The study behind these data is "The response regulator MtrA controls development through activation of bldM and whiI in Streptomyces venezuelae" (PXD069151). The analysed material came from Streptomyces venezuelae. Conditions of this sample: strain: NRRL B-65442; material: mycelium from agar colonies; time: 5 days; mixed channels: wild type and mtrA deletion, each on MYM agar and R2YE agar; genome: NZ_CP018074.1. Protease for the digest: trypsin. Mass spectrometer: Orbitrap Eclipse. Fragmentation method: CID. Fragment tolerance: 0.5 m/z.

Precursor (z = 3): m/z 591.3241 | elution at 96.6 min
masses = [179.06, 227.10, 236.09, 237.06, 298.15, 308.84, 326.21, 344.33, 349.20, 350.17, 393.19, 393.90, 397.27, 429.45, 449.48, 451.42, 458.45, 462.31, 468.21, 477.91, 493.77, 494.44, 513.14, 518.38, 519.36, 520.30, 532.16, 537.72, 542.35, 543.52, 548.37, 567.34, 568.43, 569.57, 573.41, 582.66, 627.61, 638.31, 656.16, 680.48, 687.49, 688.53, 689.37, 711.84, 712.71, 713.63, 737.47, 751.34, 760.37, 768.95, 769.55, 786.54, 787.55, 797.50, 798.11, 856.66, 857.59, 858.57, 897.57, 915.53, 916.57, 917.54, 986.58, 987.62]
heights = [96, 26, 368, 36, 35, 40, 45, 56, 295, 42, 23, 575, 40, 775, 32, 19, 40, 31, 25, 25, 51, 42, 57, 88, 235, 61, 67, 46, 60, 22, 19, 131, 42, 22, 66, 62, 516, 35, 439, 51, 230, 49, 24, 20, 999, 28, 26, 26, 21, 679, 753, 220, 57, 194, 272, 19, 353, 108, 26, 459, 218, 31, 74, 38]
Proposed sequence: [TMTpro]-VDPAVAPEVAGLLGC[Carbamidomethyl]
P(correct): 99%
PTMs: a TMTpro tag on the N-terminus and carbamidomethylation on C15
Precursor mass error: -0.3 ppm
Intensity explained: 74%
Protein match: S-(Hydroxymethyl)mycothiol dehydrogenase (DEJ46_31635, A0A5P2AZC4)
Protein positions: 148-162
Organism: Streptomyces venezuelae
Observed mass: 1770.950 Da
Specificity: one end was not made by the enzyme
What each peak is:
179.06: y1+
236.09: y2+
349.20: y3+
350.17: y3+ M+1
393.90: b5++
429.45: b6++
462.31: y4+
477.91: b7++
519.36: y5+ or b2+
542.35: b8++
627.61: b10++
656.16: b11++
687.49: b4+
688.53: b4+ M+1
712.71: b12++
768.95: b13++
786.54: b5+
787.55: b5+ M+1
797.50: b14++
857.59: b6+
858.57: b6+ M+1
915.53: y9+
916.57: y9+ M+1
986.58: y10+
987.62: y10+ M+1